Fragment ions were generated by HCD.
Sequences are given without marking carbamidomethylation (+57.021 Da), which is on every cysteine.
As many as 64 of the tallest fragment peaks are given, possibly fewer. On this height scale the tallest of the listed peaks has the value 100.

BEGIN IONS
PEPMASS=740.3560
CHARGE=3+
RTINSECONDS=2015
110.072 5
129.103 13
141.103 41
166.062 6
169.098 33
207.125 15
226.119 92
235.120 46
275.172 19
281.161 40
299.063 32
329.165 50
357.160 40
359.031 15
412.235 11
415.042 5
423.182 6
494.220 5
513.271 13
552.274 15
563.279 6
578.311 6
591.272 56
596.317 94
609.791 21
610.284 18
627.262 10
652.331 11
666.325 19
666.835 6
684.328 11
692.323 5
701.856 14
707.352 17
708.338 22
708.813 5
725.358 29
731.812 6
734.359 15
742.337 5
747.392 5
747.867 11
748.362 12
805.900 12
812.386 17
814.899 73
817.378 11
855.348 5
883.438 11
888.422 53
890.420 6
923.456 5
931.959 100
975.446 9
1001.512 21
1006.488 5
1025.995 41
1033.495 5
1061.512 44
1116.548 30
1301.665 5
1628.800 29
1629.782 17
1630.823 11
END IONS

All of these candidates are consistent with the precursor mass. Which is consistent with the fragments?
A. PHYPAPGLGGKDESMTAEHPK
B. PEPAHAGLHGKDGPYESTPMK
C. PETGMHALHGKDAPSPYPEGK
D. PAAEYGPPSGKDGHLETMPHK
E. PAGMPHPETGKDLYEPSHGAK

Best fit: E

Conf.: firm
Explained peaks: 931.959 is y17 2+, 596.317 is y6, 226.119 is b3, 814.899 is y15 2+, 591.272 is b6, 888.422 is y8, 329.165 is a4, 235.120 is internal PH, 1061.512 is y20 2+, 141.103 is a2, 1025.995 is y19 2+, 357.160 is b4, 169.098 is b2, 1116.548 is y10, 1628.800 is y15, 725.358 is y7, 708.338 is y7-NH3, 1001.512 is y9, 609.791 is b12 2+, 275.172 is y3, 666.325 is b13 2+, 707.352 is y7-H2O, 812.386 is b15 2+, 734.359 is prec-H2O 3+, 552.274 is b11 2+, 207.125 is internal PH-CO, 701.856 is y13 2+, 129.103 is y1-H2O, 513.271 is internal PETGK, 748.362 is b14 2+ 13C, 805.900 is y15-H2O 2+, 684.328 is y19 3+, 883.438 is y16 2+, 747.867 is b14 2+, 412.235 is y4, 817.378 is b8, 975.446 is b10, 578.311 is y6-H2O, 423.182 is internal GMPH, 563.279 is a6, 923.456 is y17-NH3 2+, 110.072 is immonium H, 1301.665 is y12